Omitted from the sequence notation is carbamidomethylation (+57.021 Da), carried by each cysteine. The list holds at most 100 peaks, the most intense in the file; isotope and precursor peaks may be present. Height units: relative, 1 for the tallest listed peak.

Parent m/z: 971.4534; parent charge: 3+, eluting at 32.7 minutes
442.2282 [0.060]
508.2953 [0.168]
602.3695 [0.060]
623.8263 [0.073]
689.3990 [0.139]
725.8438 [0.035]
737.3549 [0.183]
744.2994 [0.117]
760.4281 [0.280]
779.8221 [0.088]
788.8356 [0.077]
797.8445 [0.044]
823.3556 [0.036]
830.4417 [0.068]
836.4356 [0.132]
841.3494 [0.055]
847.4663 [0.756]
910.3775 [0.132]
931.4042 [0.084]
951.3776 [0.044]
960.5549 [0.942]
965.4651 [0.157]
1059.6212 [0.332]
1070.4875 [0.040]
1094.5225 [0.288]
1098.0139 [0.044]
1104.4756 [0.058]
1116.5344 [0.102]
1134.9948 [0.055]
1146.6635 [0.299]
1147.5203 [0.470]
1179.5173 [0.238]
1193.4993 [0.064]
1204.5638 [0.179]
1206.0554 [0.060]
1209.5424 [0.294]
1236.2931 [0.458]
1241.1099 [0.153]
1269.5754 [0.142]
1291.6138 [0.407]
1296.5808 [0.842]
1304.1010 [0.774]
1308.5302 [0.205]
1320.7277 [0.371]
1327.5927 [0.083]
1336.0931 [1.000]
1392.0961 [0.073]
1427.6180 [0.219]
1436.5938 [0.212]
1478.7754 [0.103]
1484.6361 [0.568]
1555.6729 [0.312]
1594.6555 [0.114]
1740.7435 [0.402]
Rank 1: LQAEIAM(ox)RQDGQAGMSDEEVNDFVSR (90%)
Modifications: oxidation on M7; Formula: C118H190N36O46S2; Matched intensity: 50%; Cleavages seen: 15 of 25; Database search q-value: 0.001; Neutral mass: 2911.338 Da
Marked peaks:
442.2282  b4
508.2953  y4
737.3549  y6
836.4356  y7
965.4651  y8
1070.4875  y19++
1094.5225  y9
1134.9948  y20-H2O++
1147.5203  y21-CH4SO++
1179.5173  y21++
1209.5424  y10
1296.5808  y11
1304.1010  y24-CH4SO++
1327.5927  y24-NH3++
1336.0931  y24++
1427.6180  y12
1484.6361  y13
1555.6729  y14
1740.7435  y16

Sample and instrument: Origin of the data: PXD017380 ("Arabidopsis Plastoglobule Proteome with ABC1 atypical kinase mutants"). Sample species: Arabidopsis thaliana. Recorded for this sample: strain: Col-0; time: 2.5 weeks growth; medium: soil, 16 hour photoperiod. The digesting enzyme was trypsin. Recorded on Q Exactive.